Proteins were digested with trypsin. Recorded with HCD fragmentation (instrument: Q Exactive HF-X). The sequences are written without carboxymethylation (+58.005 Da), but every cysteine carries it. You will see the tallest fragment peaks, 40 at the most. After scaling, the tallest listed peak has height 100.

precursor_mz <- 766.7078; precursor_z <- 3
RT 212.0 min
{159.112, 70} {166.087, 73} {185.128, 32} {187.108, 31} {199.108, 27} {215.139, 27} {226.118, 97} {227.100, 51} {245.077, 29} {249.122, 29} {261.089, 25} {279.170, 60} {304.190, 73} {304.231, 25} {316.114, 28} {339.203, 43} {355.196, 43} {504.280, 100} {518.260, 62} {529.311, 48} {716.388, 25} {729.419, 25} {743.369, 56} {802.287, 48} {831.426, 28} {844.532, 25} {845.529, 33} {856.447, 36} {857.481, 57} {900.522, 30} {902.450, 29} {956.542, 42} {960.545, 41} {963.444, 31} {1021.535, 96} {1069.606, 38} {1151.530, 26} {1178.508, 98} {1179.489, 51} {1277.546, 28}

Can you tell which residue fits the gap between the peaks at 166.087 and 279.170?
Difference 113.083, in line with leucine or isoleucine (L/I) (residue mass 113.084).

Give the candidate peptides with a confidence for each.
FTKPELDACDVPEKYPQLF
Confidence in the match: 99%

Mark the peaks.
y1 (166.09) | b2 (249.12) | y2 (279.17) | PQL internal (339.20) | KPE internal (355.20) | y4 (504.28) | PEKY internal (518.26) | b6 (716.39) | PEKYPQ internal (743.37) | b7 (831.43) | b8 (902.45) | y8 (1021.54) | b10 (1178.51) | b11 (1277.55)

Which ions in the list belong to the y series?
y1, y2, y4 and y8.